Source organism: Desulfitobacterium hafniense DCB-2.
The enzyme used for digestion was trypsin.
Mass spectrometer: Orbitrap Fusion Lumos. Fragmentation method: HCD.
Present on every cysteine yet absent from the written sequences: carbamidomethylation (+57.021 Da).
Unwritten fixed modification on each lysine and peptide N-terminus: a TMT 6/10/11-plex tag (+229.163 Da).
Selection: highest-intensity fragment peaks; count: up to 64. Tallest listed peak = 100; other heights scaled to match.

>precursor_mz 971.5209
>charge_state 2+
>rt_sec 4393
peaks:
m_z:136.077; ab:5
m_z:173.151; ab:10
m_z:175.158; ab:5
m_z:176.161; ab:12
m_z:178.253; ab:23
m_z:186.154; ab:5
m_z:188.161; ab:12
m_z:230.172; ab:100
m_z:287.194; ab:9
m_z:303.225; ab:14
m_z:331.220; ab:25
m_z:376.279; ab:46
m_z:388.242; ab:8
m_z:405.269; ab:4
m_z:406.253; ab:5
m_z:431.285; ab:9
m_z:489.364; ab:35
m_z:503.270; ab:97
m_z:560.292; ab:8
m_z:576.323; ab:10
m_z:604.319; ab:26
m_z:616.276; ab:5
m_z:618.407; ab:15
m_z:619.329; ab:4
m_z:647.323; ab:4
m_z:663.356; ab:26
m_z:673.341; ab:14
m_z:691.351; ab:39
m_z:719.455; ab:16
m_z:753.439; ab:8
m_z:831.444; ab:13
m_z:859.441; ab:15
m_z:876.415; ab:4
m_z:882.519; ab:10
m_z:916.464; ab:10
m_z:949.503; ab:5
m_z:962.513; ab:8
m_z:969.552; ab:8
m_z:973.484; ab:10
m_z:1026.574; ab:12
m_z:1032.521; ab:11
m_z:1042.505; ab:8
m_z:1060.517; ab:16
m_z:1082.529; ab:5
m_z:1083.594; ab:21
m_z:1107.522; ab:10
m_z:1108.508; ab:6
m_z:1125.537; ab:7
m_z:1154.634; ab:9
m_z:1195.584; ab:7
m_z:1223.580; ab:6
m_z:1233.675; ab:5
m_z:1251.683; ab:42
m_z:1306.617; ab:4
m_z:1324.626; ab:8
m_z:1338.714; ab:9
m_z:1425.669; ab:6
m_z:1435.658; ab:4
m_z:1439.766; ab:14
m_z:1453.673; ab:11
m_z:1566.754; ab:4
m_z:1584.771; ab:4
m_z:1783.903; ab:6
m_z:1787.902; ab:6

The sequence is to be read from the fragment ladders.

The neutral mass is 1941.027 Da for the 2+ precursor at m/z 971.5209.

y series, read from the C-terminus, beginning at water plus a proton (19.018):
y1 376.279: +357.261 = K(+229.16)
y2 489.364: +113.085 = L/I
y3 618.407: +129.043 = E
y4 719.455: +101.048 = T
y5 882.519: +163.064 = Y
y6 969.552: +87.033 = S
y7 1026.574: +57.022 = G
y8 1083.594: +57.020 = G
y9 1154.634: +71.040 = A
y10 1251.683: +97.049 = P
y11 1338.714: +87.031 = S
y12 1439.766: +101.052 = T
The whole peptide (MH+) lies 502.27 above the last y ion, matching maybe C(+57.02) + L/I, or S + W, after taking off the terminal +229.16; order not shown

The b ions, taken from the N-terminus, build up from a proton (1.007):
b1 331.220: +330.213 = T with the terminal +229.16
b2 388.242: +57.022 = G
b3 503.270: +115.028 = D
b4 604.319: +101.049 = T
b5 691.351: +87.032 = S
b7 859.441: +168.090 = maybe A + P; order not shown
b8 916.464: +57.023 = G
b9 973.484: +57.020 = G
b10 1060.517: +87.033 = S
b11 1223.580: +163.063 = Y
b12 1324.626: +101.046 = T
b13 1453.673: +129.047 = E
b14 1566.754: +113.081 = L/I
What is left from the last b ion to MH+ less water: 357.27 = K(+229.16)

Match: TGDTSPAGGSYTELK, calculated mass 1941.010 Da. These steps cannot tell L from I.

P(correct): 0.99
Interpreted peaks:
136.08: Y immonium
230.17: intact tag
303.23: a1
331.22: b1
376.28: y1
388.24: b2
489.36: y2
503.27: b3
576.32: a4
604.32: b4
618.41: y3
663.36: a5
673.34: b5-18
691.35: b5
719.46: y4
831.44: a7
859.44: b7
882.52: y5
916.46: b8
962.51: p-18^2+
969.55: y6
973.48: b9
1026.57: y7
1032.52: a10
1042.51: b10-18
1060.52: b10
1083.59: y8
1154.63: y9
1195.58: a11
1223.58: b11
1233.68: y10-18
1251.68: y10
1306.62: b12-18
1324.63: b12
1338.71: y11
1425.67: a13
1435.66: b13-18
1439.77: y12
1453.67: b13
1566.75: b14